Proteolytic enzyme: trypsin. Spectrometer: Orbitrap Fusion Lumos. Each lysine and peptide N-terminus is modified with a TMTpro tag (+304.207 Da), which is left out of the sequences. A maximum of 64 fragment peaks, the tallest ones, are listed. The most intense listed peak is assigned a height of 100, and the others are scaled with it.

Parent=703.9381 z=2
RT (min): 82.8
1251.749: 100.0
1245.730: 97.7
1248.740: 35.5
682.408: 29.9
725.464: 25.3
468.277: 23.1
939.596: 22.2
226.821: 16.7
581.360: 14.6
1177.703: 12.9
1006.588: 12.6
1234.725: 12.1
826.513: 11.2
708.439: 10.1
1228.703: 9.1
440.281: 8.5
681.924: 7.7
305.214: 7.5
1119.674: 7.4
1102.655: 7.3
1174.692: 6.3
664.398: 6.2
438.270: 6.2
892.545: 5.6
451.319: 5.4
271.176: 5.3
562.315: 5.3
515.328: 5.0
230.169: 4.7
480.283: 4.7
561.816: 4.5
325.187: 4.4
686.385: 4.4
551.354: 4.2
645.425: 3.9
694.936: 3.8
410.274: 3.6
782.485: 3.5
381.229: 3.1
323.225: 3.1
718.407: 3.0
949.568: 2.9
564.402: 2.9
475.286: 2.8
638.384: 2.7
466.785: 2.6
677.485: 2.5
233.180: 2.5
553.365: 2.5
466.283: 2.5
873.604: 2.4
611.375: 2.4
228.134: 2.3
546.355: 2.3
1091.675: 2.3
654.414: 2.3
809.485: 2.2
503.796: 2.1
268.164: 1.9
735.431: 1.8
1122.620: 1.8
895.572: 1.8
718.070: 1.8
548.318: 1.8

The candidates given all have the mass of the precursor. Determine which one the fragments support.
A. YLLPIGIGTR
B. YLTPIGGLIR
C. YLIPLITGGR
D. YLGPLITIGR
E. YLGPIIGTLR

Option: B; peptide: YLTPIGGLIR.

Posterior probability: 0.99
Marked peaks: internal-IGG 228.13; internal-PIG 268.16; y(2)-NH3 271.18; cleaved tag 305.21; internal-PIGG 325.19; internal-PIGGL 438.27; a(1) 440.28; b(1) 468.28; y(5) 515.33; internal-PIGGLI 551.35; a(2) 553.37; b(2) 581.36; a(3) 654.41; b(3)-H2O 664.40; b(3) 682.41; prec-H2O²⁺ 694.94; y(7)-NH3 708.44; y(7) 725.46; y(8)-NH3 809.49; y(8) 826.51; b(5) 892.55; y(9) 939.60; b(6) 949.57; b(7) 1006.59; a(8) 1091.68; b(8) 1119.67